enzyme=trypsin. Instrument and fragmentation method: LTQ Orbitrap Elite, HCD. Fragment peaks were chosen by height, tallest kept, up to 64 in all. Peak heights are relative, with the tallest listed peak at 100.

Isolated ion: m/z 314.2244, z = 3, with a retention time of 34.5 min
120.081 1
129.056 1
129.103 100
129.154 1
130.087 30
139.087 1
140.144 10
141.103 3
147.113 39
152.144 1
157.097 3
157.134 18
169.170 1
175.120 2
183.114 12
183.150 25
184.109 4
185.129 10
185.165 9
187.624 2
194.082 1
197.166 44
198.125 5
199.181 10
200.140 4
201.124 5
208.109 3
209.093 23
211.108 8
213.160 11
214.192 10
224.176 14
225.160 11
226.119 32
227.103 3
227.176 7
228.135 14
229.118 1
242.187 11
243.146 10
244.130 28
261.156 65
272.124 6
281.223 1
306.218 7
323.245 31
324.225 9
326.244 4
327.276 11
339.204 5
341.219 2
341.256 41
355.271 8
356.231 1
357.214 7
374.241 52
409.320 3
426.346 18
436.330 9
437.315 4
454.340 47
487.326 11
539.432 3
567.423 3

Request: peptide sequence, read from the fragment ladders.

The precursor has m/z 314.2244 and charge 3+, which gives a neutral mass of 939.651 Da.

The y series goes from the C-terminus, and its starting value is water plus a proton (19.018):
y1 147.113: +128.095 = K
y2 261.156: +114.043 = N
y3 374.241: +113.085 = L/I
y4 487.326: +113.085 = L/I
Difference between MH+ and the last y ion: 453.33 = a stretch of undetermined residues

Take a proton (1.007) as the start and read the b series from the N-terminus:
b2 242.187: +241.180 = tentatively K + L/I, order unknown
b3 341.256: +99.069 = V
b4 454.340: +113.084 = L/I
b5 567.423: +113.083 = L/I
Whole peptide (MH+, less water) minus the last b ion: 355.23 = a stretch of undetermined residues

Sequence with mass gaps: (241.180 Da)VLLLNK. L = Leu or Ile.

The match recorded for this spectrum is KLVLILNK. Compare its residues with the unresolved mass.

KL accounts for the 241.180 gap (calc. 241.179).
The whole peptide comes to 939.648 Da, against 939.651 measured.

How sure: 99%
Peak identities: 147.113 = y1; 261.156 = y2; 374.241 = y3; 187.624 = y3^2+; 487.326 = y4; 242.187 = b2; 341.256 = b3; 454.340 = b4; 567.423 = b5; 129.103 = y1-H2O; 130.087 = y1-NH3; 243.146 = y2-H2O; 244.130 = y2-NH3; 356.231 = y3-H2O; 357.214 = y3-NH3; 224.176 = b2-H2O; 225.160 = b2-NH3; 323.245 = b3-H2O; 436.330 = b4-H2O; 437.315 = b4-NH3; 214.192 = a2; 426.346 = a4; 539.432 = a5; 185.165 = int LV-CO; 199.181 = int LI-CO; 200.140 = int LN-CO; 213.160 = int LV; 227.176 = int LI; 228.135 = int LN; 326.244 = int LVL; 341.219 = int ILN